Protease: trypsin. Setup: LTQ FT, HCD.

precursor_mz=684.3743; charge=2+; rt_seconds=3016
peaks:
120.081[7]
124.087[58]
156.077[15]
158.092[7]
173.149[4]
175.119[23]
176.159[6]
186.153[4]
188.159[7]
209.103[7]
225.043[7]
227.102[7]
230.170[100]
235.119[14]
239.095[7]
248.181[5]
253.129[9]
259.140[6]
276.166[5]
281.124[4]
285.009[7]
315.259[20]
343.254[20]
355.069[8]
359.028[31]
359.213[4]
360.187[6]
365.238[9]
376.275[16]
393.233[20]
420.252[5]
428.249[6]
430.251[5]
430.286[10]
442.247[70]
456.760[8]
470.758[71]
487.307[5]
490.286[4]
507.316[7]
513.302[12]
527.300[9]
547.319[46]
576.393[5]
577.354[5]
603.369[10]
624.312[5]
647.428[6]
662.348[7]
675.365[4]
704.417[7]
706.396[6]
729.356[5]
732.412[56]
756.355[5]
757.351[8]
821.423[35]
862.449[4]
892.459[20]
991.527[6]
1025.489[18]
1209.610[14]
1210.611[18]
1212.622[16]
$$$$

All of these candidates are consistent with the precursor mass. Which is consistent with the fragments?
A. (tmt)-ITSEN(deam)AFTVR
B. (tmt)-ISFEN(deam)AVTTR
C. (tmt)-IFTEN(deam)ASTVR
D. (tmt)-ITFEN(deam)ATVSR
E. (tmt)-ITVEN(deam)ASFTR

The answer is B. Ion matches (b and y): 3 for A, 12 for B, 3 for C, 3 for D and 4 for E.

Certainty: 99%
Annotated peaks: cleaved tag at 230.170, y5 at 547.319, b5 at 821.423, y1 at 175.119, a1 at 315.259, b6 at 892.459, b1 at 343.254, y9 at 1025.489, b2 at 430.286, y6 at 662.348, imm F at 120.081, y1-17 at 158.092, y2-17 at 259.140, y3-17 at 360.187, b4 at 706.396, b7 at 991.527, y2 at 276.166, b3 at 577.354, precursor-18^2 at 675.365